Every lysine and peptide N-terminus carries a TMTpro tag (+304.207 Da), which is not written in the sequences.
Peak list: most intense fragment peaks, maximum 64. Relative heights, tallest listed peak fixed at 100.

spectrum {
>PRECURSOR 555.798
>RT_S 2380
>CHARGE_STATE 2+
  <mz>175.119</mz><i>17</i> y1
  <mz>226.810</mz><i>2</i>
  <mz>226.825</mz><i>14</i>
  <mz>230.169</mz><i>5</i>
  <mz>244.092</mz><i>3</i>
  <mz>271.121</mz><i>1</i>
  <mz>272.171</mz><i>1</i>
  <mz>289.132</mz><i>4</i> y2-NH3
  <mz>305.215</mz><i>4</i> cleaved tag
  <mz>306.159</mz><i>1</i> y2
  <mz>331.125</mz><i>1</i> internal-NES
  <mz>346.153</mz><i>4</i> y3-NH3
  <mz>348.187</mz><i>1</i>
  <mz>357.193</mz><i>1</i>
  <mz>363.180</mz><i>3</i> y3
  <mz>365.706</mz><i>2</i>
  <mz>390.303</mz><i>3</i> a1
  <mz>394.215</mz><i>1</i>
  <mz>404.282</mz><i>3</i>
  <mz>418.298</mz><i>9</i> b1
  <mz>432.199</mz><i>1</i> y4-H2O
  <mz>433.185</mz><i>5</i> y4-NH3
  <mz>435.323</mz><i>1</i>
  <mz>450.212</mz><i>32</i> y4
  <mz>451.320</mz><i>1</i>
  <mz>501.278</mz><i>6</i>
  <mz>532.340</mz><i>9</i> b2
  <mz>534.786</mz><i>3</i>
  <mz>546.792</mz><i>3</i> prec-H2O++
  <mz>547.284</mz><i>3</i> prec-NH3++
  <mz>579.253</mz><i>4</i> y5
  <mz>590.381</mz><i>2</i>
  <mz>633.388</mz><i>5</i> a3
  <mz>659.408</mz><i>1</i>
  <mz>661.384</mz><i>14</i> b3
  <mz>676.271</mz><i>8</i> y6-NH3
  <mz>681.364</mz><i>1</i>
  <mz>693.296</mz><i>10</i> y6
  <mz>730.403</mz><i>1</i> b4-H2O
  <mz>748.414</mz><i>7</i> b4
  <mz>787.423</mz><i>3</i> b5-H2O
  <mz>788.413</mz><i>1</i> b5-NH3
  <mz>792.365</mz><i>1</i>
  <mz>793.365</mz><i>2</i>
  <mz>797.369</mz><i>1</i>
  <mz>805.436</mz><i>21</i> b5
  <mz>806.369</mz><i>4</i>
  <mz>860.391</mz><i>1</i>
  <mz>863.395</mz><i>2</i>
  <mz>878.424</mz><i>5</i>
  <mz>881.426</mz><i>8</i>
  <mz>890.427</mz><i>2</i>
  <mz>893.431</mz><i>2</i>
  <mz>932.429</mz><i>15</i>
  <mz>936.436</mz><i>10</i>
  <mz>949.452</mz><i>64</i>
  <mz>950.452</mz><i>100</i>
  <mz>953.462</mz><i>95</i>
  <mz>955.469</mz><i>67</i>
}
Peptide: LNESGMR 99%
Organism: Bdellovibrio bacteriovorus | Order not fixed by the main ion series: none

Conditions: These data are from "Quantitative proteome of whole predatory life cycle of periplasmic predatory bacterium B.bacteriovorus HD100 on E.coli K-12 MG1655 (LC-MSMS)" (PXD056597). Origin (species): Bdellovibrio bacteriovorus HD100. Recorded for this sample: strain: HD100 and K-12 MG1655; material: cell pellet; genotype: wild type; medium: Ca/HEPES buffer. Digested with trypsin. Analysis was carried out on Orbitrap Fusion Lumos.